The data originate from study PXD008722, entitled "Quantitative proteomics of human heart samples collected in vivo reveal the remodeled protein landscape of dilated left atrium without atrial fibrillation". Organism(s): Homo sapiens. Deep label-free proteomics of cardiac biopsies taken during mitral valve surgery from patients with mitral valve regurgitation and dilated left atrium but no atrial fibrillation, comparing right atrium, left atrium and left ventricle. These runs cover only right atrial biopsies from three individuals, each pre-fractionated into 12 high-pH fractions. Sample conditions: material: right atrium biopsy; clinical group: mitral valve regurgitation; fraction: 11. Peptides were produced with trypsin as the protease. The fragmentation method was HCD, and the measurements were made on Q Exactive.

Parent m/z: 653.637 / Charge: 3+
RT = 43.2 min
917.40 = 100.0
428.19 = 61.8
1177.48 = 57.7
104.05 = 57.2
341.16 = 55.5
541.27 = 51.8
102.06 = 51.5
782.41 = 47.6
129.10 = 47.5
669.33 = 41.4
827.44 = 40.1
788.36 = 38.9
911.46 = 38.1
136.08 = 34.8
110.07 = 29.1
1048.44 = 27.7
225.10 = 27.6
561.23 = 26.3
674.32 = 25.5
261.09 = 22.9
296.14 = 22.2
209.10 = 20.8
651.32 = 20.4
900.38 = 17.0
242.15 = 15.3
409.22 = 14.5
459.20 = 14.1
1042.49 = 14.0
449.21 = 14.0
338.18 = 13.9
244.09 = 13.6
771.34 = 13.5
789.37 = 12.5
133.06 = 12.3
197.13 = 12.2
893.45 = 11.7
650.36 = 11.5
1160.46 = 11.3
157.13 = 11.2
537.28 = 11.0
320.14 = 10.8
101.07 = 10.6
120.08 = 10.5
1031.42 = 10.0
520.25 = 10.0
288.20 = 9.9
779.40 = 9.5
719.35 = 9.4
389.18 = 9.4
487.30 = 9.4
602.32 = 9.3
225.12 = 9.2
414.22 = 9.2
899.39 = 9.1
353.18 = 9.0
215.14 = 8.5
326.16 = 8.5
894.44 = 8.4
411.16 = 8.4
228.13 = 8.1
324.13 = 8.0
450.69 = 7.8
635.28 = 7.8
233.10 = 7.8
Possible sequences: {"KMEGDLNEMEIQLSHAN": 0.99}
Calculated mass: 1957.8874 Da; Explained intensity: 77%; Cleavages seen: 12 of 16; Observed mass: 1957.889 Da; Residues whose order the peaks leave open: K1-E3, G4-D5, H15-A16
Peak identities: 101.07 -> imm. Q, 102.06 -> imm. E, 104.05 -> imm. M, 110.07 -> imm. H, 133.06 -> y1, 209.10 -> internal-HA, 225.10 -> internal-SH, 228.13 -> internal-LN, 233.10 -> internal-ME-28, 242.15 -> internal-IQ, 244.09 -> internal-NE, 261.09 -> internal-ME, 296.14 -> internal-SHA, 324.13 -> y3-17, 326.16 -> y6-18^2, 338.18 -> internal-LSH, 341.16 -> y3, 389.18 -> b3, 409.22 -> internal-LSHA, 411.16 -> y4-17, 428.19 -> y4, 450.69 -> b8-17^2, 459.20 -> b8^2, 541.27 -> y5, 561.23 -> b5, 651.32 -> y6-18, 669.33 -> y6, 674.32 -> b6, 771.34 -> b7-17, 782.41 -> y7, 788.36 -> b7, 893.45 -> y8-18, 894.44 -> y8-17, 899.39 -> b8-18, 900.38 -> b8-17, 911.46 -> y8, 917.40 -> b8, 1031.42 -> b9-17, 1042.49 -> y9, 1048.44 -> b9, 1160.46 -> b10-17, 1177.48 -> b10